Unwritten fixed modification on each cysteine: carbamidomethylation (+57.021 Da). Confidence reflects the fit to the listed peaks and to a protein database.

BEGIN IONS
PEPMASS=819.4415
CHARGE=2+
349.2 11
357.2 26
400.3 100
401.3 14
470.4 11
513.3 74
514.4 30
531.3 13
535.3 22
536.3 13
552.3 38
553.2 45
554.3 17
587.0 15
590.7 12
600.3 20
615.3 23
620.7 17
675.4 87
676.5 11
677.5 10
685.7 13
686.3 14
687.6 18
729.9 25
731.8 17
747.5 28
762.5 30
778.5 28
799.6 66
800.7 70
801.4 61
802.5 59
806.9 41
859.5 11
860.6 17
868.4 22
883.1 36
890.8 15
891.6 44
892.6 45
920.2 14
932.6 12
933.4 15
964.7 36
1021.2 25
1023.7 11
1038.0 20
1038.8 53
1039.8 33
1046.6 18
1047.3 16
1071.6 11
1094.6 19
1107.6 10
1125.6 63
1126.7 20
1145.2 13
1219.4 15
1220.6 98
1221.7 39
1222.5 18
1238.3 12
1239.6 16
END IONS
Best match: (+42.01)-MLIFLSICSIDKR
Assignment confidence: 0.50
Other candidates: (+42.01)-MLILFSICSIDKR 0.05
The order of two neighbouring residues is in doubt.
Observed mass: 1636.868 Da
Annotation (best match): 531.3 [y4], 778.5 [y6], 891.6 [y7], 400.3 [b3], 747.5 [b6], 860.6 [b7], 1107.6 [b9], 1220.6 [b10], 1221.7 [b10+i]

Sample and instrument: The study's record names Homo sapiens and Mus musculus. Sample details: method: CID, ion trap MS/MS peak list (MaxQuant). The protease used was trypsin. Low-resolution MS/MS; allow 0.5 m/z on fragment masses.